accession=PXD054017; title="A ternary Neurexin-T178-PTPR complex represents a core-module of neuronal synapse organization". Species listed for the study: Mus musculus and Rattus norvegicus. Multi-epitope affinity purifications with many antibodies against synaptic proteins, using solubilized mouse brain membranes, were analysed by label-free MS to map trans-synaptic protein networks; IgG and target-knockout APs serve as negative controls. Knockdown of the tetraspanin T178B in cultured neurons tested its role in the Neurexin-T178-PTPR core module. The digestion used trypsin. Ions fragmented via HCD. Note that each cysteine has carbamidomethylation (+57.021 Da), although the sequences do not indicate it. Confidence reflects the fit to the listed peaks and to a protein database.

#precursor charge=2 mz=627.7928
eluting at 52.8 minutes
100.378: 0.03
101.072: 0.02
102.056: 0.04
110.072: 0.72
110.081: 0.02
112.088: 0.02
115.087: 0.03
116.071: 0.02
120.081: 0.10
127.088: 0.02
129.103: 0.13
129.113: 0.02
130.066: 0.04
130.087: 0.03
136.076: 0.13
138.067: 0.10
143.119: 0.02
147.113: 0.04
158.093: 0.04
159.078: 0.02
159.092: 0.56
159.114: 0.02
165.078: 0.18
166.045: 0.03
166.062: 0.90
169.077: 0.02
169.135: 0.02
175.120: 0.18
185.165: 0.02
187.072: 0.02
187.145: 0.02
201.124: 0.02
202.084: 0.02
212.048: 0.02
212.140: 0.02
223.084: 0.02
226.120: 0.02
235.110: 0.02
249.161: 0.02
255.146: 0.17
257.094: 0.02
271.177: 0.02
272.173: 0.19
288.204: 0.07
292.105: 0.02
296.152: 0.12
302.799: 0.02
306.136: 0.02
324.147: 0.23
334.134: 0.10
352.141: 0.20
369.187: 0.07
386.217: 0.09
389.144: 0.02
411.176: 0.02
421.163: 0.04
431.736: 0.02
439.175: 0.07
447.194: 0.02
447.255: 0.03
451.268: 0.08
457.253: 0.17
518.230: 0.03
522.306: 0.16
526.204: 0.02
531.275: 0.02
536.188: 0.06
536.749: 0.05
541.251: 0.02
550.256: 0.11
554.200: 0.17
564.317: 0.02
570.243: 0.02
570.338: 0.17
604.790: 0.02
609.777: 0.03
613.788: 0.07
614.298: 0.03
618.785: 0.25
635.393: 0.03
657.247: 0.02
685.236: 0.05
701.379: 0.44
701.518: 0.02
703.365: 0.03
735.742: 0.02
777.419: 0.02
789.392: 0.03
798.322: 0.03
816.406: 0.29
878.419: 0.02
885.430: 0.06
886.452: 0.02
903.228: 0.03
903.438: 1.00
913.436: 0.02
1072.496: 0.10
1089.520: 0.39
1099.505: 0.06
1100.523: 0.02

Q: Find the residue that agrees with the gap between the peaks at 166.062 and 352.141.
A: Difference 186.079, in line with tryptophan (W) (residue mass 186.079).

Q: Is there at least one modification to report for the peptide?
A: Yes, as follows: formylation on the N-terminus.

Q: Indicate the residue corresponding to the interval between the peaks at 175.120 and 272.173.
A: The gap is 97.053, which matches proline (P), residue mass 97.053.

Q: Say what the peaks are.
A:
m/z 175.120: y1
m/z 272.173: y2
m/z 386.217: y3
m/z 457.253: y4
m/z 570.338: y5
m/z 701.379: y6
m/z 816.406: y7
m/z 903.438: y8
m/z 1089.520: y9
m/z 166.062: b1
m/z 352.141: b2
m/z 439.175: b3
m/z 554.200: b4
m/z 685.236: b5
m/z 798.322: b6
m/z 158.093: y1-NH3
m/z 255.146: y2-NH3
m/z 369.187: y3-NH3
m/z 885.430: y8-H2O
m/z 1072.496: y9-NH3
m/z 536.749: y9-NH3^2
m/z 334.134: b2-H2O
m/z 421.163: b3-H2O
m/z 536.188: b4-H2O
m/z 138.067: a1
m/z 324.147: a2
m/z 411.176: a3
m/z 526.204: a4
m/z 657.247: a5
m/z 618.785: prec-H2O^2
m/z 389.144: int WSD
m/z 447.194: int SDML
m/z 110.072: imm(H)
m/z 112.088: imm(R-NH3)
m/z 129.113: imm(R)
m/z 159.092: imm(W)

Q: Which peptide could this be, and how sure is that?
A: [+27.9949]-HWSDMLANPR (prob. 90%)

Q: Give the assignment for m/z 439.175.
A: m/z 439.175 is labelled b3, which refers to the first 3 residues (HWS), charge 1+.